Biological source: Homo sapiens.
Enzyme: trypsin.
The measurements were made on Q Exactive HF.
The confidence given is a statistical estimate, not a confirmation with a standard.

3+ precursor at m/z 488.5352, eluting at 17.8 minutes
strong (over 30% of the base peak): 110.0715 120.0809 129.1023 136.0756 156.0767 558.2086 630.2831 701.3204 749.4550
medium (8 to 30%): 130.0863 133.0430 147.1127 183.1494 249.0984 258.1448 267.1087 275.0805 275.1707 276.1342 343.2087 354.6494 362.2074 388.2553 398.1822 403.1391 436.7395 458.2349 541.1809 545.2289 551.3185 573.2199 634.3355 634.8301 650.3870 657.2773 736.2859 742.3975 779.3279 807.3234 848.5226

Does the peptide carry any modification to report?
Yes: carbamidomethylation on C3 and carbamidomethylation on C9.

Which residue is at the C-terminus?
Histidine (H).

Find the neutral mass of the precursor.
1462.584 Da, from (m/z − 1.00728) × 3.

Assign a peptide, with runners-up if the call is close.
- AGC[Carbamidomethyl]HFYAVC[Carbamidomethyl]NQH	99%

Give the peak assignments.
120.08 immonium F | 110.07 immonium H | 156.08 y1 | 136.08 immonium Y | 558.21 y4 | 736.29 b6 | 807.32 b7 | 267.11 y2-NH3 | 541.18 y4-NH3 | 133.04 immonium C(cam) | 573.22 b5 | 403.14 internal-C[Carbamidomethyl]NQ | 545.23 a5 | 657.28 y5 | 779.33 a7 | 398.18 y3

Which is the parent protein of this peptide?
Mucin-5B (MUC5B, Q9HC84), residues 4965 to 4976.

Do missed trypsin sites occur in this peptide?
No, none.

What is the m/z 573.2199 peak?
m/z 573.2199 = b5; the first 5 residues (AGCHF), charge 1+.

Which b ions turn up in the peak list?
b5, b6 and b7.